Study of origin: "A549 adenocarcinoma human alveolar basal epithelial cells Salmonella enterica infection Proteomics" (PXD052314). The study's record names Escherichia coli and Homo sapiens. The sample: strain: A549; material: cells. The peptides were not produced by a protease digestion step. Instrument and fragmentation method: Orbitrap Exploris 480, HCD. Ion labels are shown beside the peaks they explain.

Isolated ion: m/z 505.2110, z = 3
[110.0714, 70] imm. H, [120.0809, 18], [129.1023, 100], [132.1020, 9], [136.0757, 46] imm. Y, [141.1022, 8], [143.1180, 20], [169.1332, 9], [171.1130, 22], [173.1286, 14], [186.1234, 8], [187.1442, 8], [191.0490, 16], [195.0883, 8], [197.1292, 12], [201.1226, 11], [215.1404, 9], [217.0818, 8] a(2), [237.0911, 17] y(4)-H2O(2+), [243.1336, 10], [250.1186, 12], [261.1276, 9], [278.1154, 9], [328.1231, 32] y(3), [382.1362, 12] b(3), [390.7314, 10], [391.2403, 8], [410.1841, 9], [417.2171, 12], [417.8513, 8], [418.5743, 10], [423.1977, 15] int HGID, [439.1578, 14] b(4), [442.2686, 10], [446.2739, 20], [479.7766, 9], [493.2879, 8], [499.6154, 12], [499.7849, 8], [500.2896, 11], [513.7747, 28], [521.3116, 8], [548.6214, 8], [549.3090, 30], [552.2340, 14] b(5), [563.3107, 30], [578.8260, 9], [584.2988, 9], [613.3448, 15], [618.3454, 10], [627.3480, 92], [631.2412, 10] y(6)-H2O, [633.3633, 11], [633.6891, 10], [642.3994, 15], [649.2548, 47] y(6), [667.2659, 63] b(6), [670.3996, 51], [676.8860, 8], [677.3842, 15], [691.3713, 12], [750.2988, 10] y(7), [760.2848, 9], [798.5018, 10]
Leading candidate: DEHGIDPTGTYHGD, confident
Modified residues: none | Chemical formula: C63H88N18O26 | Error: -0.4 ppm | Intensity explained: 30% | Bond coverage: 7 of 13 | Measured neutral mass: 1512.611 Da | Residues whose order the peaks leave open: D1-H3, G9-Y11, H12-D14